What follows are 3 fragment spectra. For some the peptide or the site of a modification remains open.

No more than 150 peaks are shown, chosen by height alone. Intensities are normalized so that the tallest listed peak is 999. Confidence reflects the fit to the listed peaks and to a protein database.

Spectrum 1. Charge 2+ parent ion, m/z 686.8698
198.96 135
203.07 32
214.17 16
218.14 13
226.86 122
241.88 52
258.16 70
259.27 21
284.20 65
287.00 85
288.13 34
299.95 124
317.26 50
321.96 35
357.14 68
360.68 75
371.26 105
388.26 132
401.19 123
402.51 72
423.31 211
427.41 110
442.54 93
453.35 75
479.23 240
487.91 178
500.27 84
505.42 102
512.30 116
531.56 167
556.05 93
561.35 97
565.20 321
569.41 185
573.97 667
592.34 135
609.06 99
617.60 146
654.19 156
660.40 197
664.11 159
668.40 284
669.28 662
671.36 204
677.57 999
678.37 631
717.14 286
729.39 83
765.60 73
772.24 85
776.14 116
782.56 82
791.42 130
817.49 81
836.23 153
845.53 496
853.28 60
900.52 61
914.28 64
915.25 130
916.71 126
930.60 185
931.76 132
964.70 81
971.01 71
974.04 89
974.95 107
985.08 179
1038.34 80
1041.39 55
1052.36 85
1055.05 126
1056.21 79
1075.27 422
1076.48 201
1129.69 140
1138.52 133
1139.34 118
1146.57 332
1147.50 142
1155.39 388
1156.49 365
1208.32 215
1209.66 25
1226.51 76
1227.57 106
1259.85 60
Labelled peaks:
ion	m/z
a2+	198.96
y2+	218.14
b2+	226.86
y3-NH3+	299.95
y3+	317.26
y4+	388.26
y8++	423.31
y6+	573.97
prec-H2O++	677.57
y7+	717.14
y8+	845.53
b8+	914.28
b10-H2O+	1038.34
y10+	1075.27
y11+	1146.57
y11+ isotope	1147.50
b11+	1155.39
b12-H2O+	1208.32
b12+	1226.51
Call: LLATEQE[Methyl]DAAVAK
Confidence in the match: 0.85
Runners-up: anything else - 0.15

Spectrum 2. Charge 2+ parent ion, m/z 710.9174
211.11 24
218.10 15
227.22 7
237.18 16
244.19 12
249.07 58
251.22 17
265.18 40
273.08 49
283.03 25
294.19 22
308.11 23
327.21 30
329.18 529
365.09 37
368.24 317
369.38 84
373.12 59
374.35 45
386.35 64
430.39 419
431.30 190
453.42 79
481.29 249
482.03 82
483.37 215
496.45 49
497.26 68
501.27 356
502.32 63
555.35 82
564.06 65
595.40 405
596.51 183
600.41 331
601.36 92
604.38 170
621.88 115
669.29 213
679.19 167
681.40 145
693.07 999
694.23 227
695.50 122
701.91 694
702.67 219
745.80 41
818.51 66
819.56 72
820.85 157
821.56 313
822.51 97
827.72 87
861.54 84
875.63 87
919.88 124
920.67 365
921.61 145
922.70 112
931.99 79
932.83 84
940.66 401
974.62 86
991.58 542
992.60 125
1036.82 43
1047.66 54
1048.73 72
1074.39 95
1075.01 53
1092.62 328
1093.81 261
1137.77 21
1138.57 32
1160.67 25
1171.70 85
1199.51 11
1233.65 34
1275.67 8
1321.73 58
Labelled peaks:
ion	m/z
a3+	283.03
b3-NH3+	294.19
y3+	329.18
b4+	368.24
b4+ isotope	369.38
y4+	430.39
a5+	453.42
b5+	481.29
y5-H2O+	483.37
y5+	501.27
y5+ isotope	502.32
b6+	595.40
b6+ isotope	596.51
y6+	600.41
y6+ isotope	601.36
y7-H2O+	695.50
prec-H2O++	701.91
b8+	821.56
b8+ isotope	822.51
b9+	920.67
b9+ isotope	921.61
y9+	940.66
b10-NH3+	974.62
b10+	991.58
b10+ isotope	992.60
b11+	1092.62
b11+ isotope	1093.81
b12-H2O+	1171.70
Call: [Delta:H(2)C(2)]-LGNGINIIVATPGR
Confidence in the match: 0.90

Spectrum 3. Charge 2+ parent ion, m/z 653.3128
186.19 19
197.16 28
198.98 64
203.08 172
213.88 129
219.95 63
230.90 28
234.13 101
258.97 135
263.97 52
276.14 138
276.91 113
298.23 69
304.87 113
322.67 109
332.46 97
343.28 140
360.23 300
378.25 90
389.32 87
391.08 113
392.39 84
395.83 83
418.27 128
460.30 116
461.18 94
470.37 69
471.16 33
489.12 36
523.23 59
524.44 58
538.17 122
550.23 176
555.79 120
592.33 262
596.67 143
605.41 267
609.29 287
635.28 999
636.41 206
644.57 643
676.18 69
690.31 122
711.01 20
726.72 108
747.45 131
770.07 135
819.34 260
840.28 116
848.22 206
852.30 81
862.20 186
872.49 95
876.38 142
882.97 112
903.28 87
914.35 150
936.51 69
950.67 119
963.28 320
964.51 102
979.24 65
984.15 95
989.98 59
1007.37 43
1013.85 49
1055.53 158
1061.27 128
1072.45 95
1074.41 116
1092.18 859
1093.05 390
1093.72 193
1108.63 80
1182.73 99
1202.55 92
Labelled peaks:
ion	m/z
a2+	186.19
b2-NH3+	197.16
b2+	213.88
y2+	234.13
b3+	343.28
y4+	418.27
b5-NH3+	470.37
prec-H2O++	644.57
y6+	690.31
y7+	819.34
y8+	876.38
y9+	963.28
b10+	1072.45
y10-H2O+	1074.41
y10+	1092.18
y10+ isotope	1093.05
Call: NVESGEE[Methyl]ELASK
Confidence in the match: 0.40
Runners-up: NVESGEEE[Methyl]LASK - 0.35; NVESGE[Methyl]EELASK - 0.15

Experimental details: Taxon: Homo sapiens. The digesting enzyme was trypsin. Fragment masses are of low resolution, good to about 0.5 m/z.